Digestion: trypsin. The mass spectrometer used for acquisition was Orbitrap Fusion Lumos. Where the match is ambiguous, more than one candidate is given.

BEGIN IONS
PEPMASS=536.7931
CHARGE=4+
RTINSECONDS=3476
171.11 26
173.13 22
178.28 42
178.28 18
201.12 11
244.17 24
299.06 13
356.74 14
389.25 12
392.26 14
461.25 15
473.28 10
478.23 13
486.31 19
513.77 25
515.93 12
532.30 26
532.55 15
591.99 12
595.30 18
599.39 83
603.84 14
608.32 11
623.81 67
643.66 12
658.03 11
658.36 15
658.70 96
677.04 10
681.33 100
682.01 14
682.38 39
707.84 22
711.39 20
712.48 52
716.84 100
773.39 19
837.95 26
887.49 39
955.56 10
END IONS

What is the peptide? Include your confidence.
KLFPILADGYESVHISGAAR - 0.99

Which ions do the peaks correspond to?
173.13 = IS-CO internal, 201.12 = IS internal, 356.74 = b6++, 389.25 = b3, 392.26 = b7++, 461.25 = y5, 478.23 = y14+++, 486.31 = b4, 513.77 = y10++, 515.93 = y15+++, 595.30 = y11++, 599.39 = b5, 623.81 = y12++, 681.33 = y13++, 707.84 = y14-H2O++, 711.39 = y7, 712.48 = b6, 716.84 = y14++, 773.39 = y15++, 955.56 = b9

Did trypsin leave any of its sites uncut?
Yes; the enzyme missed 1, after K1.

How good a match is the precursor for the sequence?
Expected m/z 536.7929; deviation +0.3 ppm.